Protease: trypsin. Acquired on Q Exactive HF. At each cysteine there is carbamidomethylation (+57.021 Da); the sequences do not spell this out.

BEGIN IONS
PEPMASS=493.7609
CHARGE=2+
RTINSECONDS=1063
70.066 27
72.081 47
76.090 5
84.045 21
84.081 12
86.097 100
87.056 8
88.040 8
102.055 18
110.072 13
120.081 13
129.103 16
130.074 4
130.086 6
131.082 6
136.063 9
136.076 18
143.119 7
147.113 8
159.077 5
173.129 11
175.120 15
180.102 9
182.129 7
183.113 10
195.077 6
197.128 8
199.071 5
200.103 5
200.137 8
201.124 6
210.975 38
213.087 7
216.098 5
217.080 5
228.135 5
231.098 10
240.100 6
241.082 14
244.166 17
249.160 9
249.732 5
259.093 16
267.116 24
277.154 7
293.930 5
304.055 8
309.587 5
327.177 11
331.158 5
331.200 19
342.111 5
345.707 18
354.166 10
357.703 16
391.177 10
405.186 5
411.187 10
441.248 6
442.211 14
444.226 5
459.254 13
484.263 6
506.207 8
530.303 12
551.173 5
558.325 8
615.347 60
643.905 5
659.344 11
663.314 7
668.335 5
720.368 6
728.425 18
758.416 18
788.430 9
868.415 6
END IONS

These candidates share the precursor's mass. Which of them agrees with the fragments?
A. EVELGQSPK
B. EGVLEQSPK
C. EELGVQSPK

C: EELGVQSPK. b and y ions that find a matching peak: 5 for A, 4 for B and 8 for C.

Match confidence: 0.99
Annotation: 70.07 (Imm-P) | 72.08 (Imm-V) | 84.05 (Imm-E-H2O) | 84.08 (Imm-K-NH3) | 86.10 (Imm-L/I) | 102.06 (a1) | 129.10 (y1-H2O) | 130.09 (y1-NH3) | 147.11 (y1) | 200.14 (VQ-CO internal) | 216.10 (QS internal) | 228.14 (VQ internal) | 231.10 (a2) | 241.08 (b2-H2O) | 244.17 (y2) | 259.09 (b2) | 331.20 (y3) | 354.17 (b3-H2O) | 411.19 (b4-H2O) | 441.25 (y4-H2O) | 459.25 (y4) | 558.33 (y5) | 615.35 (y6) | 728.43 (y7)